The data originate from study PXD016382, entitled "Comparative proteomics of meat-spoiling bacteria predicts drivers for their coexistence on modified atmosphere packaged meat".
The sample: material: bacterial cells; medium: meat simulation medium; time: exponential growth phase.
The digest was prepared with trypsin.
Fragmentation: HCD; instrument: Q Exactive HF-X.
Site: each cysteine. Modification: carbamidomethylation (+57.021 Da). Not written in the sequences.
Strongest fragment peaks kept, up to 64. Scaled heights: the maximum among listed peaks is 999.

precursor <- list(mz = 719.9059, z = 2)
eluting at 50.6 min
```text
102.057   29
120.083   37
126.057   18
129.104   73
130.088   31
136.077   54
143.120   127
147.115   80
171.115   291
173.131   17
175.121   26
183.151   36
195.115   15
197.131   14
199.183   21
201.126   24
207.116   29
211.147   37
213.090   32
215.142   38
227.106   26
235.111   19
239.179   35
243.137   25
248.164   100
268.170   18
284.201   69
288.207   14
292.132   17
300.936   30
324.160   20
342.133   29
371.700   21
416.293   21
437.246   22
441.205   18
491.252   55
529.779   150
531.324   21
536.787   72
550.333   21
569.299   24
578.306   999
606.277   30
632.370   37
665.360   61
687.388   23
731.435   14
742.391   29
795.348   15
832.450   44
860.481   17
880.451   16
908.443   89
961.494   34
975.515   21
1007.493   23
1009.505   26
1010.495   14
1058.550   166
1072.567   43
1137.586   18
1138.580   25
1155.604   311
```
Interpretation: AVIPPELLDNETK, confident
PTMs: none | Monoisotopic mass: 1437.7715 Da | Precursor error: +17.9 ppm | Intensity explained: 76% | Bonds covered: 9 of 12 | From protein: S-adenosylmethionine synthase (metK, A0AAW8RH45) | Protein's organism: Carnobacterium divergens | Measured neutral mass: 1437.797 Da | Order taken from the database: A1-V2, N10-E11
Fragment assignments: y1+ at 147.115, y2+ at 248.164, y4+ at 491.252, y5+ at 606.277, y7+ at 832.450, y8+ at 961.494, y9+ at 1058.550, y9++ at 529.779, y10+ at 1155.604, y10++ at 578.306, b2+ at 171.115, b3+ at 284.201, y1-H2O+ at 129.104, y1-NH3+ at 130.088, y10-H2O+ at 1137.586, y10-NH3+ at 1138.580, y10-H2O++ at 569.299, a2+ at 143.120, internal IP-CO at 183.151, internal PP at 195.115, internal IP at 211.147, internal EL-CO at 215.142, internal PE at 227.106, internal EL at 243.137, internal PPE at 324.160, internal IPPE at 437.246, internal PPELL at 550.333, internal PPELLD at 665.360, immonium E at 102.057